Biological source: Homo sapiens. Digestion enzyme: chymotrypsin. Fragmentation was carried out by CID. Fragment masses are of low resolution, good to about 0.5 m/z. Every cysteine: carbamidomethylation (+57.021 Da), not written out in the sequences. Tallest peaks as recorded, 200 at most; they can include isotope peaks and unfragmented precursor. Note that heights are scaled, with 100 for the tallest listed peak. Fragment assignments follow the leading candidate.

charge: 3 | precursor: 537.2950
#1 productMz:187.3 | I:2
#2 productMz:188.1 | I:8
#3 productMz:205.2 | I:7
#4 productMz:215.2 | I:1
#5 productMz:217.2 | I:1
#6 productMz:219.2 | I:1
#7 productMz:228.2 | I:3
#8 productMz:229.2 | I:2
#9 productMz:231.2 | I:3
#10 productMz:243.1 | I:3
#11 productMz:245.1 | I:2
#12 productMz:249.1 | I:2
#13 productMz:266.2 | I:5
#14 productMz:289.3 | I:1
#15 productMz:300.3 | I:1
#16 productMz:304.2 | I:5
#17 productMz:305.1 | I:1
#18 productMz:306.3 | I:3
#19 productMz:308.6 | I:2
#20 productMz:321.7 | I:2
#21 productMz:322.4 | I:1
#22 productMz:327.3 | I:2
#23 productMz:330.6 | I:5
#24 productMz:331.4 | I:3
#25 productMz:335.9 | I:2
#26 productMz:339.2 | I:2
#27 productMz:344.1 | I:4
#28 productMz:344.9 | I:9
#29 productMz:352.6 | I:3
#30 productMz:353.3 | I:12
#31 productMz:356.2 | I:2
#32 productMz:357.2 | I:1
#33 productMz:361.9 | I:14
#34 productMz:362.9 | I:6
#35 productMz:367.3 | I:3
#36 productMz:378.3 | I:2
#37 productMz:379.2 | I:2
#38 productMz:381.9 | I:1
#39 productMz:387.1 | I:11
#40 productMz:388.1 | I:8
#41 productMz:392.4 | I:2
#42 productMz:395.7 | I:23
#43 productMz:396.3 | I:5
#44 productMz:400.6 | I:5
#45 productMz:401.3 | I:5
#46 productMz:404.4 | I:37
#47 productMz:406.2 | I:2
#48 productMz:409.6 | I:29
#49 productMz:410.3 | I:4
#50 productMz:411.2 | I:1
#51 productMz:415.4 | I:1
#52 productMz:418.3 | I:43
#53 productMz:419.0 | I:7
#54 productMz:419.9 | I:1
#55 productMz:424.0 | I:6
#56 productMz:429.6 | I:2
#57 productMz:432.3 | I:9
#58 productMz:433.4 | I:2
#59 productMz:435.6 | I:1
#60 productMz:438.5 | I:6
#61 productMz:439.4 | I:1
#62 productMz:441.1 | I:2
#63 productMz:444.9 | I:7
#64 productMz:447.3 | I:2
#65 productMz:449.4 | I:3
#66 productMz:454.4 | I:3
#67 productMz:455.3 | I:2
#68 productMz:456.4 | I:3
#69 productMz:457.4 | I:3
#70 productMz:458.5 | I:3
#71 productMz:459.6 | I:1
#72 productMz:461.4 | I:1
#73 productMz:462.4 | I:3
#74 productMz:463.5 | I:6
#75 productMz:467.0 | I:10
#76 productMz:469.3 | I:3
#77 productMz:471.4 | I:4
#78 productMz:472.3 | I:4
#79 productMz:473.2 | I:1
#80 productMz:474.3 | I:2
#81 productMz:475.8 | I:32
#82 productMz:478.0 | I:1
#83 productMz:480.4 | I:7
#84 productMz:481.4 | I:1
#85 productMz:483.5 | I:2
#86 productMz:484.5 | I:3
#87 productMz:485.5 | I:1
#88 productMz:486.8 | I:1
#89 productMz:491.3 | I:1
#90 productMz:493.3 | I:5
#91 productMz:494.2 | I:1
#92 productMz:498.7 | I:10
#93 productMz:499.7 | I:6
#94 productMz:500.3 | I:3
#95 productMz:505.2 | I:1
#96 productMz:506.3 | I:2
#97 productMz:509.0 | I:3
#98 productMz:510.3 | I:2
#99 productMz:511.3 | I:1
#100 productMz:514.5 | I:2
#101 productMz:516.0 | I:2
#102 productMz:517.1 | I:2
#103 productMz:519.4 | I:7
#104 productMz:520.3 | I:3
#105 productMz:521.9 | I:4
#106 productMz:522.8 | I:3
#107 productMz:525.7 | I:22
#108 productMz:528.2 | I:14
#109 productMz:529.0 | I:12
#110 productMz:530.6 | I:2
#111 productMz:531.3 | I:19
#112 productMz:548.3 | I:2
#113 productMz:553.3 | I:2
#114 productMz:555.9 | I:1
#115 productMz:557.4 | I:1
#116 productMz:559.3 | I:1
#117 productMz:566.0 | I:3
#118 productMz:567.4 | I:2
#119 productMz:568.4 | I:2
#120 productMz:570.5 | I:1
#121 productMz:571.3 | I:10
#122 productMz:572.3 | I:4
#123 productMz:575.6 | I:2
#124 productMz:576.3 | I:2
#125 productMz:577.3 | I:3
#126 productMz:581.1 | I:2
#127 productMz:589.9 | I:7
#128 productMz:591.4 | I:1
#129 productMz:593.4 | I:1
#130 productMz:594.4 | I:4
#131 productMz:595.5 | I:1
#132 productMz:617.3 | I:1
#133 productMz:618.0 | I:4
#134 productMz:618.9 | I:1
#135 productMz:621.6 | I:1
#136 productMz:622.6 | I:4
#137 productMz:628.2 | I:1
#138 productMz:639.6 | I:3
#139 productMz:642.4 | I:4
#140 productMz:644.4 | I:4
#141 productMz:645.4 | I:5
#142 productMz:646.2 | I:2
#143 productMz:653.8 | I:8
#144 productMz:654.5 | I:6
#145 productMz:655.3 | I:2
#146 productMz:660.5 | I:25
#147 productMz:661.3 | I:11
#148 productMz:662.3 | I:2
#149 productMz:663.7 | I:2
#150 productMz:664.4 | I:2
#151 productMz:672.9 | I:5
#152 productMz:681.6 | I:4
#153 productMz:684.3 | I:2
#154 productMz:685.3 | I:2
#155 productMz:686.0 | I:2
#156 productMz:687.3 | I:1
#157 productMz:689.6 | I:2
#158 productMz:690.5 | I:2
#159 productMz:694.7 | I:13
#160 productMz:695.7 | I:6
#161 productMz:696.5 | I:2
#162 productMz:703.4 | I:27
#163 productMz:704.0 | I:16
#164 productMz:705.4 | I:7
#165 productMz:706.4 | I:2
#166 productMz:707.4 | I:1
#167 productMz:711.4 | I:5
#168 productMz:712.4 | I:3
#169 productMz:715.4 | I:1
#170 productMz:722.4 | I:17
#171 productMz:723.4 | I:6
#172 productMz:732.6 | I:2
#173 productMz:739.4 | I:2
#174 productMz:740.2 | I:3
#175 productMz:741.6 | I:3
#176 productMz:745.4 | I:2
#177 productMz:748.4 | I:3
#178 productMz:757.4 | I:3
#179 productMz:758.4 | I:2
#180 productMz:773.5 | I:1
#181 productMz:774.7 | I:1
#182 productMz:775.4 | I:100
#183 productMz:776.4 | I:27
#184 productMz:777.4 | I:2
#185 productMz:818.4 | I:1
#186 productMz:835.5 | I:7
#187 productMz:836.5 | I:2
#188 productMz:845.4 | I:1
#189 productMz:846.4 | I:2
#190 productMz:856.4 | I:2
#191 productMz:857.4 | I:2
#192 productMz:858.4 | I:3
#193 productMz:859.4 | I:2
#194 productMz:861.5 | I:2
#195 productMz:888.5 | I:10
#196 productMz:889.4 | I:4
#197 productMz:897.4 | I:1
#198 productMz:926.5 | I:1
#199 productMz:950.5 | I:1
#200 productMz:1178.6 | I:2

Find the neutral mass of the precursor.
1608.863 Da, the result of (m/z minus 1.00728) times 3.

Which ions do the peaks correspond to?
205.2 = y1, 304.2 = y2, 432.3 = y3, 531.3 = y4, 660.5 = y5, 775.4 = y6, 888.5 = y7, 266.2 = b2, 367.3 = b3, 594.4 = b5, 722.4 = b6, 361.9 = b6 2+, 835.5 = b7, 418.3 = b7 2+, 475.8 = b8 2+, 1178.6 = b10, 653.8 = b11 2+, 703.4 = b12 2+, 642.4 = y5-H2O, 576.3 = b5-H2O, 577.3 = b5-NH3, 467.0 = b8-H2O 2+, 433.4 = y3 iso1, 595.5 = b5 iso1, 661.3 = y5 iso1, 723.4 = b6 iso1, 776.4 = y6 iso1, 836.5 = b7 iso1, 889.4 = y7 iso1

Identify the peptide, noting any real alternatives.
KHTLNQIDEVKVW - 99%

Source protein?
Alpha-2-HS-glycoprotein (AHSG, P02765), residues 57 to 69.

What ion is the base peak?
The ion at m/z 775.4 is y6, corresponding to the last 6 residues (DEVKVW), charge 1+.

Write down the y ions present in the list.
y1, y2, y3, y4, y5, y6 and y7.